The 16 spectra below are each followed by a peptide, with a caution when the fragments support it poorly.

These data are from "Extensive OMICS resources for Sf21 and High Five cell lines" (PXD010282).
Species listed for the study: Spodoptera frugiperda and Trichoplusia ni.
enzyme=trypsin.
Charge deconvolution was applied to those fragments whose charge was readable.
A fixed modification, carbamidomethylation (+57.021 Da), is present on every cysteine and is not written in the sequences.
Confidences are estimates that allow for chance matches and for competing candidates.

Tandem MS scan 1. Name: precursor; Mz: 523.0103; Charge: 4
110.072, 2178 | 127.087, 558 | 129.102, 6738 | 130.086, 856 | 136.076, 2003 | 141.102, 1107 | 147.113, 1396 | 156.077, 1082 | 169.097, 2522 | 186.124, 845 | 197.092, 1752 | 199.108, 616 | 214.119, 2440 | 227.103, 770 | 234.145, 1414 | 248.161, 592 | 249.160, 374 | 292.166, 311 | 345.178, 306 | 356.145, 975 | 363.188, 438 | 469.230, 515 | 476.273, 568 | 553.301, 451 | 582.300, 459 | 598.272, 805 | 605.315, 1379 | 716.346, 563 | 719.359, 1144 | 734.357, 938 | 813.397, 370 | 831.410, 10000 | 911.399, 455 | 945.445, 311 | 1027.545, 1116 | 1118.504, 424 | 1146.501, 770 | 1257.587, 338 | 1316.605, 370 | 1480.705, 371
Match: YKPAMQLSHEDHVAAYTK
Reliability: very likely
Precursor error: +1.1 ppm
Share of listed intensity explained: 32%
Cleavages seen: 6 of 17
Organism: Spodoptera frugiperda
Residues the ladder does not order: Y1-K2, P3-Q6, S8-V13, A14-Y16
Ions assigned: y1 = 147.113, y2 = 248.161, y5 = 553.301, y11 = 1257.587, b2 = 292.166, b6 = 719.359, y1-H2O = 129.102, y1-NH3 = 130.086, imm(H) = 110.072, imm(Y) = 136.076

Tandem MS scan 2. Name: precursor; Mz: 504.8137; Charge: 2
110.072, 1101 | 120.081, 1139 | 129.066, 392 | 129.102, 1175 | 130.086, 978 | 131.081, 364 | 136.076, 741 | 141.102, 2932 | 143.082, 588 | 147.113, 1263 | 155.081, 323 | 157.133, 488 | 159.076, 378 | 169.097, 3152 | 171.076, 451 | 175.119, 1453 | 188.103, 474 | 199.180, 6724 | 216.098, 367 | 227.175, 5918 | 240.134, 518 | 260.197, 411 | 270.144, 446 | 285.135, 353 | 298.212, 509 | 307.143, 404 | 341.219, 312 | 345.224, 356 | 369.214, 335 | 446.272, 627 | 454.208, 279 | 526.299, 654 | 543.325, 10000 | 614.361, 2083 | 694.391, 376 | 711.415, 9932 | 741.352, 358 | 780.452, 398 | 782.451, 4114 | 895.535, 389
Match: LLAPAPTAVR
Reliability: near certain
Precursor error: +0.1 ppm
Share of listed intensity explained: 80%
Cleavages seen: 8 of 9
Residues the ladder does not order: A8-V9
Ions assigned: y1 = 175.119, y3 = 345.224, y4 = 446.272, y5 = 543.325, y6 = 614.361, y7 = 711.415, y8 = 782.451, y9 = 895.535, b2 = 227.175, b3 = 298.212, y5-NH3 = 526.299, y7-NH3 = 694.391, a2 = 199.180, int AP-CO = 141.102, int AP = 169.097, int APA = 240.134, int APT = 270.144, int PTAV = 369.214

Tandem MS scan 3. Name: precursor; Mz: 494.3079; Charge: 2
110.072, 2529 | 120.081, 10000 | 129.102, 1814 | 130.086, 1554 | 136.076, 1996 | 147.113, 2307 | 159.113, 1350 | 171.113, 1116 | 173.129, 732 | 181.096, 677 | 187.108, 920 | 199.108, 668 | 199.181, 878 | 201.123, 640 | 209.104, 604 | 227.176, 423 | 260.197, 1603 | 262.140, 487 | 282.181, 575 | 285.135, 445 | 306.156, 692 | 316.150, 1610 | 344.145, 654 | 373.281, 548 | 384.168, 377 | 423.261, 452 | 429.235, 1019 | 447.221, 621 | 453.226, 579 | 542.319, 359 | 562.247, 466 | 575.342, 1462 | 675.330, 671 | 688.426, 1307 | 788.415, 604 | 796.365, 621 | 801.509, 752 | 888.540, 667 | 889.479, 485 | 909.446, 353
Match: VSLISDLLK
Reliability: near certain
Precursor error: +0.1 ppm
Share of listed intensity explained: 38%
Cleavages seen: 7 of 8
Residues the ladder does not order: S5-D6
Ions assigned: y1 = 147.113, y2 = 260.197, y3 = 373.281, y5 = 575.342, y6 = 688.426, y7 = 801.509, y8 = 888.540, b2 = 187.108, y1-H2O = 129.102, y1-NH3 = 130.086, b3-H2O = 282.181, a2 = 159.113, int ISD = 316.150, int LISD = 429.235

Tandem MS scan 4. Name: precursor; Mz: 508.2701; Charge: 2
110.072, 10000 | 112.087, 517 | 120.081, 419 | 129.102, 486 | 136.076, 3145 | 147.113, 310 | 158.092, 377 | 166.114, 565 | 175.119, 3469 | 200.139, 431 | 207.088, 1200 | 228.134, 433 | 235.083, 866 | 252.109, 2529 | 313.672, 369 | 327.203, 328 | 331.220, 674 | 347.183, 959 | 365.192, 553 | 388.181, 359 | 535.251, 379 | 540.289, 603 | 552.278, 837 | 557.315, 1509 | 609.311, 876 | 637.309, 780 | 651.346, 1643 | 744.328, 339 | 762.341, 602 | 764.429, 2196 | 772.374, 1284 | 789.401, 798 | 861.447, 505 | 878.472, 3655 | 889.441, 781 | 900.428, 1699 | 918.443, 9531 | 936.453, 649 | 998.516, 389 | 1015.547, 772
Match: HNIVFTER
Reliability: near certain
Precursor error: +1.0 ppm
Share of listed intensity explained: 53%
Cleavages seen: 5 of 7
Residues the ladder does not order: F5-E7
Ions assigned: y1 = 175.119, y4 = 552.278, y5 = 651.346, y6 = 764.429, y7 = 878.472, b2 = 252.109, b3 = 365.192, y1-NH3 = 158.092, y3-NH3 = 388.181, y4-NH3 = 535.251, y7-NH3 = 861.447, b2-NH3 = 235.083, b3-H2O = 347.183, int NI-CO = 200.139, int NI = 228.134, int NIV = 327.203, imm(H) = 110.072, imm(R-NH3) = 112.087, imm(F) = 120.081

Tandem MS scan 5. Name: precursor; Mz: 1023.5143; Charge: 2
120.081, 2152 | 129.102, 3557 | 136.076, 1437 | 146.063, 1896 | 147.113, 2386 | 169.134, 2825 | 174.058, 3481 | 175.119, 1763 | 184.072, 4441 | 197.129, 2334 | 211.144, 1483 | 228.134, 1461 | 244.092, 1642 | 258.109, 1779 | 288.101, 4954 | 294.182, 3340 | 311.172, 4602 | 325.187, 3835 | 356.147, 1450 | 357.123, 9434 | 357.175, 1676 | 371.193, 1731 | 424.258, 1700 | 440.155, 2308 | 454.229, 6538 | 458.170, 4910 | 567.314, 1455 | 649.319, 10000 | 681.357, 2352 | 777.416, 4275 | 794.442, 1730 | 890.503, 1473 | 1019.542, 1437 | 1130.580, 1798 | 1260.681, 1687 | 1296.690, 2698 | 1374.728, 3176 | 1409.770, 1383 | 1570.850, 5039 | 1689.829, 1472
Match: [Acetyl]-MNSTPVNLQELKPEEFK
Reliability: near certain
Precursor error: +0.1 ppm
Share of listed intensity explained: 72%
Cleavages seen: 11 of 16
Residues the ladder does not order: S3-T4, P5-V6, L8-Q9, P13-E15
Ions assigned: y1 = 147.113, y2 = 294.182, y5 = 649.319, y6 = 777.416, y7 = 890.503, y8 = 1019.542, y10 = 1260.681, y11 = 1374.728, y13 = 1570.850, b1 = 174.058, b2 = 288.101, y1-H2O = 129.102, y9-NH3 = 1130.580, b3-H2O = 357.123, b4-H2O = 458.170, a1 = 146.063, int PV-CO = 169.134, int PV = 197.129, int NL = 228.134, int QE = 258.109, int PVN = 311.172, int PEE = 356.147, int LQE = 371.193, int PVNL = 424.258, int PVNLQE = 681.357, imm(F) = 120.081

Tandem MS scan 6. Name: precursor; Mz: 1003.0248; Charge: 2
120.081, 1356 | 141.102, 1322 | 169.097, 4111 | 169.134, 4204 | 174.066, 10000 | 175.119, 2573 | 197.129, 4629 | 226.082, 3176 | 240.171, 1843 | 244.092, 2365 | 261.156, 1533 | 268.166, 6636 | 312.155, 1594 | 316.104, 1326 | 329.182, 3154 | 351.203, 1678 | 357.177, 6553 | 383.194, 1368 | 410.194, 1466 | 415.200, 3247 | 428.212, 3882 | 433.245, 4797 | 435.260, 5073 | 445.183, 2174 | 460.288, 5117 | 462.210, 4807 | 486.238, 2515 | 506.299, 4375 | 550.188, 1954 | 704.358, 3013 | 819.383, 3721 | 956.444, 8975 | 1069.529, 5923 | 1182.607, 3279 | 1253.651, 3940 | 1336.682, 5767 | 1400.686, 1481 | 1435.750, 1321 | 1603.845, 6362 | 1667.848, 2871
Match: [Gln->pyro-Glu]-QLLPAVM[Oxidation]ALLHDEDVSVR
Reliability: near certain
Precursor error: +0.0 ppm
Share of listed intensity explained: 56%
Cleavages seen: 12 of 17
Residues the ladder does not order: Q1-L3, E13-D14, V15-V17
Ions assigned: y1 = 175.119, y4 = 460.288, y6 = 704.358, y7 = 819.383, y8 = 956.444, y9 = 1069.529, y10 = 1182.607, y11 = 1253.651, y12 = 1400.686, y15 = 1667.848, b4 = 435.260, b5 = 506.299, y12-CH4SO = 1336.682, y13-CH4SO = 1435.750, y15-CH4SO = 1603.845, a2 = 197.129, int PAV = 268.166, int PAVM[Oxidation] = 415.200, int PAVM[Oxidation]A = 486.238

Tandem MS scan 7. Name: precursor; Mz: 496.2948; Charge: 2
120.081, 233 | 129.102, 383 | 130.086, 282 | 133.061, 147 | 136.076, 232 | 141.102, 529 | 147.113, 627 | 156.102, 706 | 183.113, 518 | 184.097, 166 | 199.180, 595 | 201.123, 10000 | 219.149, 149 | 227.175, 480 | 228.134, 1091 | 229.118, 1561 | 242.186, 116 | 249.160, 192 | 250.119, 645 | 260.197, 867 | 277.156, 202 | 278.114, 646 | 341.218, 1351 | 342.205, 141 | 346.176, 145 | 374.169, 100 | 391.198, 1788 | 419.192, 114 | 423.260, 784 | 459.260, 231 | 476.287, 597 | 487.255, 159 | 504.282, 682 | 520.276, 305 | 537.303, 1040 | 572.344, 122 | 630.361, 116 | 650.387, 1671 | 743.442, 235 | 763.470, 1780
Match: DIILNYLK
Reliability: near certain
Precursor error: +0.1 ppm
Share of listed intensity explained: 87%
Cleavages seen: 6 of 7
Residues the ladder does not order: D1-I2
Ions assigned: y1 = 147.113, y2 = 260.197, y3 = 423.260, y4 = 537.303, y5 = 650.387, y6 = 763.470, b2 = 229.118, b3 = 342.205, y1-H2O = 129.102, y1-NH3 = 130.086, y2-H2O = 242.186, y4-NH3 = 520.276, a2 = 201.123, int II-CO = 199.180, int II = 227.175, int LN = 228.134, int YL-CO = 249.160, int NY-CO = 250.119, int YL = 277.156, int NY = 278.114, int ILN = 341.218, int LNY = 391.198, int ILNY = 504.282, imm(Y) = 136.076

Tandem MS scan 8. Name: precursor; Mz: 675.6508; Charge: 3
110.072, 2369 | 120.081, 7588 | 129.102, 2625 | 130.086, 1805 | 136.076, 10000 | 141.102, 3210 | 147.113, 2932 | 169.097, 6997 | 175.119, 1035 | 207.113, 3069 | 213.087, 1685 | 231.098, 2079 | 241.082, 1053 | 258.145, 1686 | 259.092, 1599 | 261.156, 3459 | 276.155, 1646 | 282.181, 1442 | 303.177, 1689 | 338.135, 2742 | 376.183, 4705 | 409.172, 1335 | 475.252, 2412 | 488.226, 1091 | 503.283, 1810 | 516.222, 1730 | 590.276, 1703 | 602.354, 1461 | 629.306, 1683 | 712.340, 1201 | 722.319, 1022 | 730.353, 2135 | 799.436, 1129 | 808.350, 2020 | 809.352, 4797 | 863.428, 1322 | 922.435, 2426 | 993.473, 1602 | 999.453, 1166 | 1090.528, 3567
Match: FGSSHITPDGYNM[Oxidation]VNLEK
Reliability: near certain
Precursor error: -0.2 ppm
Share of listed intensity explained: 47%
Cleavages seen: 9 of 17
Residues the ladder does not order: F1-H5, P8-G10, N12-M13, N15-L16
Ions assigned: y1 = 147.113, y2 = 276.155, y4 = 503.283, y5 = 602.354, y7 = 863.428, b5 = 516.222, b6 = 629.306, b7 = 730.353, b10 = 999.453, y1-H2O = 129.102, y1-NH3 = 130.086, y2-H2O = 258.145, y7-CH4SO = 799.436, b7-H2O = 712.340, a5 = 488.226, int PD = 213.087, imm(H) = 110.072, imm(F) = 120.081, imm(Y) = 136.076

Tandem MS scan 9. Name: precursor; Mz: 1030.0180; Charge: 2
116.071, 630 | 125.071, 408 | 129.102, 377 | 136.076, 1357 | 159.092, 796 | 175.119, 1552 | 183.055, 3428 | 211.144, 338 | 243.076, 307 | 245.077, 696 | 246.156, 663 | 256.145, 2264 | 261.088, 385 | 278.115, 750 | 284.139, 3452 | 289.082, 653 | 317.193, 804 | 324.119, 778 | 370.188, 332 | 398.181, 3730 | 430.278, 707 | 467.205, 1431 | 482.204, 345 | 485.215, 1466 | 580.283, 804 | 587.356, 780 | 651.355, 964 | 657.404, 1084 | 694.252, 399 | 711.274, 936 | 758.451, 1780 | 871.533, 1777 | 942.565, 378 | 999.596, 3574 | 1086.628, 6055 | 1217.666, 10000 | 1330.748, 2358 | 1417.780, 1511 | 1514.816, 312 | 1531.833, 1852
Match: EDPWNSIMSGALTGGILAAR
Reliability: near certain
Precursor error: +0.5 ppm
Share of listed intensity explained: 77%
Cleavages seen: 15 of 19
Residues the ladder does not order: E1-D2, P3-W4, G14-I16
Ions assigned: y1 = 175.119, y2 = 246.156, y3 = 317.193, y4 = 430.278, y7 = 657.404, y8 = 758.451, y9 = 871.533, y10 = 942.565, y11 = 999.596, y12 = 1086.628, y13 = 1217.666, y14 = 1330.748, y15 = 1417.780, y16 = 1531.833, b2 = 245.077, b3-H2O = 324.119, b6-H2O = 711.274, int PW-CO = 256.145, int PW = 284.139, int PWN = 398.181, int PWNS = 485.215, imm(W) = 159.092

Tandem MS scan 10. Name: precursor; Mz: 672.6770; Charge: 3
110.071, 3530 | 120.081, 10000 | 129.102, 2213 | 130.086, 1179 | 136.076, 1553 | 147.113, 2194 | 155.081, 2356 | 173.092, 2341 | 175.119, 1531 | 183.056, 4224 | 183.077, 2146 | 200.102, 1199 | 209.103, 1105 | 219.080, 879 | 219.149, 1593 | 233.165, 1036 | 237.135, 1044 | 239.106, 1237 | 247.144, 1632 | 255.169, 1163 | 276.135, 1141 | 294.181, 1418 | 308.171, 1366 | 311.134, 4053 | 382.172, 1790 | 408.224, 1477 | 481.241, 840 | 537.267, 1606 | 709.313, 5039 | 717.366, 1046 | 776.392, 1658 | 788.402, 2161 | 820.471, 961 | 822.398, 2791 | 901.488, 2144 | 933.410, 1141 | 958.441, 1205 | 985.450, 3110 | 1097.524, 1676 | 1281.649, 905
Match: EAQAVVHALFQLGDENFK
Reliability: very likely
Precursor error: -1.0 ppm
Share of listed intensity explained: 69%
Cleavages seen: 8 of 17
Residues the ladder does not order: E1-H7, A8-L9, F10-Q11, G13-D14
Ions assigned: y1 = 147.113, y2 = 294.181, y3 = 408.224, y4 = 537.267, y6 = 709.313, y7 = 822.398, y9 = 1097.524, y11 = 1281.649, y1-H2O = 129.102, y1-NH3 = 130.086, b2-H2O = 183.077, b3-H2O = 311.134, b4-H2O = 382.172, b5-H2O = 481.241, b7-H2O = 717.366, b8-H2O = 788.402, b9-H2O = 901.488, a2 = 173.092, int AQ = 200.102, int HA = 209.103, int VH = 237.135, int FQ = 276.135, int VHA = 308.171, imm(H) = 110.071, imm(F) = 120.081

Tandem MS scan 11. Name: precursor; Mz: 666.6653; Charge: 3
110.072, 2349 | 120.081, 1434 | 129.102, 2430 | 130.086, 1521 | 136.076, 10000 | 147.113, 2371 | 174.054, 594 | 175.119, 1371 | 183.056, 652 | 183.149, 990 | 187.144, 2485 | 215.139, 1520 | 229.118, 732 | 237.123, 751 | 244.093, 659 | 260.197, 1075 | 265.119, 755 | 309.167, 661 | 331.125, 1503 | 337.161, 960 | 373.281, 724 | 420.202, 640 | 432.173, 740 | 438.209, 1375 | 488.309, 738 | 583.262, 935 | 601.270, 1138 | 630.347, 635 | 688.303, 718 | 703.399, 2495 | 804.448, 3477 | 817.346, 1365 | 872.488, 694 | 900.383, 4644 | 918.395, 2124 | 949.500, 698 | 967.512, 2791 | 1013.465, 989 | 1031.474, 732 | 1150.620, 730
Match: AGAHTYSETLYTSQDLLK
Reliability: near certain
Precursor error: -0.1 ppm
Share of listed intensity explained: 89%
Cleavages seen: 13 of 17
Residues the ladder does not order: A1-H4, S13-Q14
Ions assigned: y1 = 147.113, y2 = 260.197, y3 = 373.281, y3²⁺ = 187.144, y4 = 488.309, y6 = 703.399, y7 = 804.448, y8 = 967.512, b4 = 337.161, b5 = 438.209, b6 = 601.270, b7 = 688.303, b8 = 817.346, b9 = 918.395, b10 = 1031.474, y1-H2O = 129.102, y1-NH3 = 130.086, y8-H2O = 949.500, b5-H2O = 420.202, b6-H2O = 583.262, b9-H2O = 900.383, b10-H2O = 1013.465, a4 = 309.167, int TL = 215.139, int DL = 229.118, int TY-CO = 237.123, int QD = 244.093, int TY = 265.119, int SQD = 331.125, int TSQD = 432.173, imm(H) = 110.072, imm(Y) = 136.076

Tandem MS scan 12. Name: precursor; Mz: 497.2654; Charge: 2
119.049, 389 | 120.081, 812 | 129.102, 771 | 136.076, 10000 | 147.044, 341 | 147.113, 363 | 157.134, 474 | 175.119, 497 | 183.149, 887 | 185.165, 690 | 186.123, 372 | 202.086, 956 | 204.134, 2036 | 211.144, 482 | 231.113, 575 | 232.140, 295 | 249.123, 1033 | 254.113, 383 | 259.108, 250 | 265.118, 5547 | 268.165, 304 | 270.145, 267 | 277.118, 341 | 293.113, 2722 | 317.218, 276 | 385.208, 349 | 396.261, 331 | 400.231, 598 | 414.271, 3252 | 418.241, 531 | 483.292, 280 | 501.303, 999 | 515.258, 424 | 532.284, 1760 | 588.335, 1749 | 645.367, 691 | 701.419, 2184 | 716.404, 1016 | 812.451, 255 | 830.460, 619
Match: YEISSPIGK
Reliability: near certain
Precursor error: -1.6 ppm
Share of listed intensity explained: 73%
Cleavages seen: 8 of 8
Residues the ladder does not order: none
Ions assigned: y1 = 147.113, y2 = 204.134, y3 = 317.218, y4 = 414.271, y5 = 501.303, y6 = 588.335, y7 = 701.419, y8 = 830.460, b2 = 293.113, y1-H2O = 129.102, y2-H2O = 186.123, y4-H2O = 396.261, y5-H2O = 483.292, y8-H2O = 812.451, a2 = 265.118, int PI-CO = 183.149, int PI = 211.144, int PIG = 268.165, int ISSP = 385.208, imm(Y) = 136.076

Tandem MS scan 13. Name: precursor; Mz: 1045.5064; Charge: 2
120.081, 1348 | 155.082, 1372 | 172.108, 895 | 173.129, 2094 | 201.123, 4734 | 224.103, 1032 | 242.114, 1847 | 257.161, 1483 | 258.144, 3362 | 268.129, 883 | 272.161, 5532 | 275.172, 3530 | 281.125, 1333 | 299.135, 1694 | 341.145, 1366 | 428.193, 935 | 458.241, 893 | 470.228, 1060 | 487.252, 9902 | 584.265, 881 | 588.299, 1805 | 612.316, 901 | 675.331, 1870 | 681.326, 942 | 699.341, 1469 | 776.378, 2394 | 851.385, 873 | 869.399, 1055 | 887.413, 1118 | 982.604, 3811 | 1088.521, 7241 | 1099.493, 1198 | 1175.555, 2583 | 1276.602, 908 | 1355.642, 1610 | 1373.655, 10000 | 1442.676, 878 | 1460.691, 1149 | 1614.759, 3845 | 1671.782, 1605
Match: SLAFGPGSPTSPSQTSTPDQK
Reliability: near certain
Precursor error: +0.9 ppm
Share of listed intensity explained: 86%
Cleavages seen: 14 of 20
Residues the ladder does not order: S1-L2, P6-G7, P12-Q14, P18-D19, Q20-K21
Ions assigned: y2 = 275.172, y4 = 487.252, y5 = 588.299, y6 = 675.331, y7 = 776.378, y10 = 1088.521, y11 = 1175.555, y12 = 1276.602, y13 = 1373.655, y14 = 1460.691, y16 = 1614.759, y17 = 1671.782, b2 = 201.123, b3 = 272.161, y2-H2O = 257.161, y2-NH3 = 258.144, y4-NH3 = 470.228, y8-NH3 = 887.413, y13-H2O = 1355.642, y14-H2O = 1442.676, b5-H2O = 458.241, b7-H2O = 612.316, b8-H2O = 699.341, a2 = 173.129, int GP = 155.082, int PGS-H2O = 224.103, int PGS = 242.114, int GPGS = 299.135, int PDQ = 341.145, imm(F) = 120.081

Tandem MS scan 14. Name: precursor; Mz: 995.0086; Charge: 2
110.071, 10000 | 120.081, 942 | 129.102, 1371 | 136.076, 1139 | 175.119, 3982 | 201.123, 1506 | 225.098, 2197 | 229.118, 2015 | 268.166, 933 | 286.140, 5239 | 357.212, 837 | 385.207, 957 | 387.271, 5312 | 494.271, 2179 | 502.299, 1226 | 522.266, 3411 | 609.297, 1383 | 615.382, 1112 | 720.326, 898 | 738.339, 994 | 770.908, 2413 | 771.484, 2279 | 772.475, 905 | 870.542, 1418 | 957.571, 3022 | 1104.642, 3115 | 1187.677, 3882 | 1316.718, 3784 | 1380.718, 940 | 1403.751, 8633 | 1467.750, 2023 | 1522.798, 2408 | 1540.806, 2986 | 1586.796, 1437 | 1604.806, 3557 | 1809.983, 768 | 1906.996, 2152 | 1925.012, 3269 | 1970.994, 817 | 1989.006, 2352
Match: DLGVHSEM[Oxidation]FSVGVIDLVR
Reliability: near certain
Precursor error: -0.5 ppm
Share of listed intensity explained: 82%
Cleavages seen: 13 of 17
Residues the ladder does not order: D1-L2, V11-V13, L16-V17
Ions assigned: y1 = 175.119, y3 = 387.271, y4 = 502.299, y5 = 615.382, y8 = 870.542, y9 = 957.571, y10 = 1104.642, y12 = 1380.718, y13 = 1467.750, y14 = 1604.806, b2 = 229.118, b3 = 286.140, b4 = 385.207, b5 = 522.266, b6 = 609.297, b7 = 738.339, y11-CH4SO = 1187.677, y12-CH4SO = 1316.718, y13-CH4SO = 1403.751, y14-CH4SO = 1540.806, y14-H2O = 1586.796, y17-CH4SO = 1809.983, b7-H2O = 720.326, a2 = 201.123, a4 = 357.212, a5 = 494.271, precursor = 1989.006, int HS = 225.098, imm(H) = 110.071, imm(F) = 120.081

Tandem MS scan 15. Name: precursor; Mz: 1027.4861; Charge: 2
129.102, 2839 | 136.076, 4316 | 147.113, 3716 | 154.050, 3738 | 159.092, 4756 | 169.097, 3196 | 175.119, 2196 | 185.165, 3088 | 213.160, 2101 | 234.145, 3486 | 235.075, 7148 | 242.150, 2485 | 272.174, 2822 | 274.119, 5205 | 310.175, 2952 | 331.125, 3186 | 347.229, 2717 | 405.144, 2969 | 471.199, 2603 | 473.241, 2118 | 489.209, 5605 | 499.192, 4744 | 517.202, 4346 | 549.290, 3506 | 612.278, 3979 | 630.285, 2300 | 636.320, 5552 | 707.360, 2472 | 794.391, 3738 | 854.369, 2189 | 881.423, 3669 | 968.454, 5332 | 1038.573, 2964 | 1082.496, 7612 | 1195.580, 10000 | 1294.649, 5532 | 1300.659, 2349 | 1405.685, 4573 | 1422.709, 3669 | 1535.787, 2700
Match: SM[Oxidation]STPAVAQM[Oxidation]LSTMLYYK
Reliability: toss-up
Alternative assignments: SM[Oxidation]STPAVAQMLSTM[Oxidation]LYYK [long shot]
Ions assigned under the best match: y1 = 147.113, y2 = 310.175, y3 = 473.241, b2 = 235.075, y1-H2O = 129.102, y11-CH4SO = 1300.659, b4-H2O = 405.144, imm(Y) = 136.076

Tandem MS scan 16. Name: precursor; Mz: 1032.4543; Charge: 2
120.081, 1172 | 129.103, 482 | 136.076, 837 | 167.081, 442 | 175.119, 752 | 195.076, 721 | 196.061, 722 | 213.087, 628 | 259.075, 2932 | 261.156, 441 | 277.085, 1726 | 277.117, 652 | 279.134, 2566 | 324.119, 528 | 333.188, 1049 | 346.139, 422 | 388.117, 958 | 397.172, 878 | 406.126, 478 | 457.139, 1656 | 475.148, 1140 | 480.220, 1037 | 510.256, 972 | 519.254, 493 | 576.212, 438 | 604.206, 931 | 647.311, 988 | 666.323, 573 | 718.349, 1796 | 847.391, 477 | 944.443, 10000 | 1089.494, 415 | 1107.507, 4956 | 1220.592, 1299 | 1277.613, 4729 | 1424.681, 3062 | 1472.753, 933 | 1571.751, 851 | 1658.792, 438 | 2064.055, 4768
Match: EM[Oxidation]ESFFGLYPEAGAGETGR
Reliability: near certain
Precursor error: -0.1 ppm
Share of listed intensity explained: 68%
Cleavages seen: 14 of 18
Residues the ladder does not order: E1-M2, G13-A14, G15-E16, T17-G18
Ions assigned: y1 = 175.119, y3 = 333.188, y5 = 519.254, y7 = 647.311, y8 = 718.349, y9 = 847.391, y10 = 944.443, y11 = 1107.507, y12 = 1220.592, y13 = 1277.613, y14 = 1424.681, y15 = 1571.751, y16 = 1658.792, b2 = 277.085, b3 = 406.126, y11-H2O = 1089.494, b2-CH4SO = 213.087, b2-H2O = 259.075, b3-H2O = 388.117, b4-H2O = 475.148, imm(F) = 120.081, imm(Y) = 136.076